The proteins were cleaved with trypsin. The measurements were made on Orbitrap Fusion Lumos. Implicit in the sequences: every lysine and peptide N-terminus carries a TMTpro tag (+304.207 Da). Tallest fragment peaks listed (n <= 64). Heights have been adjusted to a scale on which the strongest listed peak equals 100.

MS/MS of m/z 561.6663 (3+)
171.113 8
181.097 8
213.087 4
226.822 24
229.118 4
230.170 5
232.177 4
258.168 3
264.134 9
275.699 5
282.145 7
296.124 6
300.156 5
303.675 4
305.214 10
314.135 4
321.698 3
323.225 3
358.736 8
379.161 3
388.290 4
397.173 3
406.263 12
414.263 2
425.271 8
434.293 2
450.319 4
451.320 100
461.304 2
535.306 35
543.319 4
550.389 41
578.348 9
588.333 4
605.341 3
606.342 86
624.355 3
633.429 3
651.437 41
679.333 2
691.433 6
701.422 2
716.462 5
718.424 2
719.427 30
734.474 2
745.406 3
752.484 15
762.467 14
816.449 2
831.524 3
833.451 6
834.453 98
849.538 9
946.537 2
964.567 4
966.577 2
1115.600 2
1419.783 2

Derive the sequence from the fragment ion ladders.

Neutral precursor mass: 1681.977 Da, from m/z 561.6663 at charge 3+.

Reading from the C-terminal end, the y series starts at water plus a proton (19.018):
y1 451.320: +432.302 = K(+304.21)
y2 550.389: +99.069 = V
y3 651.437: +101.048 = T
y4 752.484: +101.047 = T
y5 849.538: +97.054 = P
y6 964.567: +115.029 = D
Whole peptide (MH+) minus the last y ion: 718.42 = a gap (residues unknown)

b ladder (N-terminus first), start = proton (1.007):
b1 406.263: +405.256 = T with the terminal +304.21
b2 535.306: +129.043 = E
b3 606.342: +71.036 = A
b4 719.427: +113.085 = L/I
b5 834.453: +115.026 = D

The matched peptide reads TEAIDPTTVK and has a calculated mass of 1681.975 Da. The steps do not tell L from I, so the letters chosen there are not shown by the ladders.

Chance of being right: 0.99
Identified fragments: 213.087: int. DP, 229.118: int. ID, 275.699: y2^2, 296.124: int. DPT-18, 300.156: int. AID, 305.214: cleaved tag, 314.135: int. DPT, 406.263: b1, 425.271: y5^2, 434.293: y1-17, 451.320: y1, 535.306: b2, 550.389: y2, 578.348: a3, 588.333: b3-18, 606.342: b3, 633.429: y3-18, 651.437: y3, 691.433: a4, 701.422: b4-18, 719.427: b4, 734.474: y4-18, 752.484: y4, 816.449: b5-18, 831.524: y5-18, 834.453: b5, 849.538: y5, 964.567: y6, 1115.600: b8-18